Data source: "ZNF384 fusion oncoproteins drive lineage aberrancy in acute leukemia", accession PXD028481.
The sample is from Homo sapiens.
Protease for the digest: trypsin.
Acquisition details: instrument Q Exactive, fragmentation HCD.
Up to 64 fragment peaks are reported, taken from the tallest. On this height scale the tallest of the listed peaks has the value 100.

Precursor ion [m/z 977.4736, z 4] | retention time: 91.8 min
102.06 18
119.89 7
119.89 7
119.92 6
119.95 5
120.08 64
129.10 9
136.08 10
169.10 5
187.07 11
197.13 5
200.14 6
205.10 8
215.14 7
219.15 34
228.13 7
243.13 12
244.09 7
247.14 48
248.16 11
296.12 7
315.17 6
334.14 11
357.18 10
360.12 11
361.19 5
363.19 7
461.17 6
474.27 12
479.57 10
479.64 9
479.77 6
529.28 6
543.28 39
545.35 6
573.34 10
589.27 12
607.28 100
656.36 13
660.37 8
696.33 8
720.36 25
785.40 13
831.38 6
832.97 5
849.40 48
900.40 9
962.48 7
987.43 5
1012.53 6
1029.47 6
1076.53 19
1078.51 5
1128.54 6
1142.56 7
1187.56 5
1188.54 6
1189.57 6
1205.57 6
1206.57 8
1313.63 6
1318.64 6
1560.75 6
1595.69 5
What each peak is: y2+ +TK (248.16); y3+ +D (363.19); y5+ +PM(ox) (607.28); y6+ +L (720.36); y7+ +E (849.40); y8+ +I (962.48); y9+ +N (1076.53); y10+ +E (1205.57); y32+++ (1187.56); b2+ +VF (247.14); b6+ (573.34); b7+ +S (660.37); b12+ (1189.57); y1-H2O+ (129.10); y5-CH4SO+ (543.28); y5-H2O+ (589.27); y6-CH4SO+ (656.36); y7-CH4SO+ (785.40); y7-H2O+ (831.38); y9-CH4SO+ (1012.53); y10-NH3+ (1188.54); a2+ (219.15); a6+ (545.35); internal GE (187.07); internal NI-CO (200.14); internal FG (205.10); internal EI-CO (215.14); internal NI (228.13); internal EI (243.13); internal EN (244.09); internal FGE (334.14); internal IEN (357.18); internal PM(ox)D (360.12); internal FVGG (361.19); internal PM(ox)DT (461.17); Imm-E (102.06); Imm-F (120.08); Imm-Y (136.08); y10+ iso1 (1206.57)
Suggested sequence: VFVGGLSPDTSEEQIKEYFGAFGEIENIELPM(ox)DTK as its M+1 isotope
Estimated probability: 80%
Other contenders: VFVGGLSPDTSEEQ(deam)IKEYFGAFGEIENIELPM(ox)DTK (5%)
The 1 Da shift has two readings: isotope or deamidation.
Source protein: Heterogeneous nuclear ribonucleoprotein D-like (HNRNPDL, O14979) | Residues: 235-269 | Species: Homo sapiens | Measured neutral mass: 3905.865 Da (M+1 peak)